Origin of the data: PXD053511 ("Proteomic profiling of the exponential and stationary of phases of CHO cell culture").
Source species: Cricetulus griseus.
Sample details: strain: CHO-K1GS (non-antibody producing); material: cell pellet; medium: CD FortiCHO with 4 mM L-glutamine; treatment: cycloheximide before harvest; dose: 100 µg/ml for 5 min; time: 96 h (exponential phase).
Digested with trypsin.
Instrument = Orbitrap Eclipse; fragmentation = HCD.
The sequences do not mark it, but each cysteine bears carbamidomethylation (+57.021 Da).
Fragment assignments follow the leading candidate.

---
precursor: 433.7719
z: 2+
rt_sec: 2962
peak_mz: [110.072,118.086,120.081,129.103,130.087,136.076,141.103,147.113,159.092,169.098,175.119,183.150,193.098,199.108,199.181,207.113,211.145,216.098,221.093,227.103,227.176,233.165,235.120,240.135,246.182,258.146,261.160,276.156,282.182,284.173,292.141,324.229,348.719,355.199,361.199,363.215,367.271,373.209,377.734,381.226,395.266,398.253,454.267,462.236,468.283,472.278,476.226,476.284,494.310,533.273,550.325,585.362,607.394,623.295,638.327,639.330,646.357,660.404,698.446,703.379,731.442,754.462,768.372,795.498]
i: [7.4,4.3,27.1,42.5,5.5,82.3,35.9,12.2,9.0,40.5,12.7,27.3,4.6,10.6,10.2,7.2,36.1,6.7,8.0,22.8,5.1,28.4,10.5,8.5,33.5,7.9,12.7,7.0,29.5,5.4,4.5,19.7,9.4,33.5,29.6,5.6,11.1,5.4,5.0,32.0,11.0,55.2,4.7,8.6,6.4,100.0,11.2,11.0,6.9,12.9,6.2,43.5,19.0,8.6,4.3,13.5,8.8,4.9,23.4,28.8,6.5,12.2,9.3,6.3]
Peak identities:
129.103	y1-H2O
130.087	y1-NH3
147.113	y1
199.108	a2
227.103	b2
246.182	y2
550.325	b5
Top hit: EPLPLAVK
Conf.: 0.90
Mods: none | Precursor mass error: +2.2 ppm | Neutral mass: 865.529 Da | Stretches of unproven order: E1-P2, L3-L5
Probable co-eluting peptide: YGLAWEK, 2+, precursor 433.73. Ions: b2 221.093, y2 276.156, y3 462.236, y4 533.273, y5 646.357, y6 703.379